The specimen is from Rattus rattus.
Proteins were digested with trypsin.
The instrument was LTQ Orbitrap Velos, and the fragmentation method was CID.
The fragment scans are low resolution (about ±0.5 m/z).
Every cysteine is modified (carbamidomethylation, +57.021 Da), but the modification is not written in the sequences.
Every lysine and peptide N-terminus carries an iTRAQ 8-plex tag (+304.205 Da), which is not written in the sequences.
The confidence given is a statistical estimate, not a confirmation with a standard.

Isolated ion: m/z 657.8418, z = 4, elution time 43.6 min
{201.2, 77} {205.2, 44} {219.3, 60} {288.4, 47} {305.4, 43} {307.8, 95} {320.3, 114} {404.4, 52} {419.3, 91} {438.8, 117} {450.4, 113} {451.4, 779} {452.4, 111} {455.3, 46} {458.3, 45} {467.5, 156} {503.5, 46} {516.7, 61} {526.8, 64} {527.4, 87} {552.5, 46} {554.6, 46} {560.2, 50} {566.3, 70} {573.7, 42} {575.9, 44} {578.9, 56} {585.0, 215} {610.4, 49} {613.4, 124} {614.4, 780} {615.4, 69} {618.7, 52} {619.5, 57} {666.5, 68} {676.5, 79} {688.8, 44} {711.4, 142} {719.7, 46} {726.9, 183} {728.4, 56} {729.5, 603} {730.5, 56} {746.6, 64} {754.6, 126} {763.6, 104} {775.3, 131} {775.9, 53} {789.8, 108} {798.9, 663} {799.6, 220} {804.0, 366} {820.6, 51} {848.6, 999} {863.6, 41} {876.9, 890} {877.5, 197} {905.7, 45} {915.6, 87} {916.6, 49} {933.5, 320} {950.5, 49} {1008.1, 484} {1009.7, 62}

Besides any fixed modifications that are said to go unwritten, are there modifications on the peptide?
No modifications to list.

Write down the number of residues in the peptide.
It has 18 residues.

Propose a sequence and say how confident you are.
FGVQSERQDSSAVGFDYK [0.99]

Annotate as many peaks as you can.
b13++ (848.6) | b14++ (876.9) | y2 (614.4) | y1 (451.4) | b12++ (798.9) | y3 (729.5) | b16++ (1008.1) | y5 (933.5) | y5++ (467.5) | b11-H2O++ (754.6) | y4++ (438.8) | b11++ (763.6) | y2++ (307.8) | y5-H2O (915.6) | b9++ (676.5) | y2 isotope (615.4) | y3 isotope (730.5) | b15++ (950.5) | y7++ (552.5)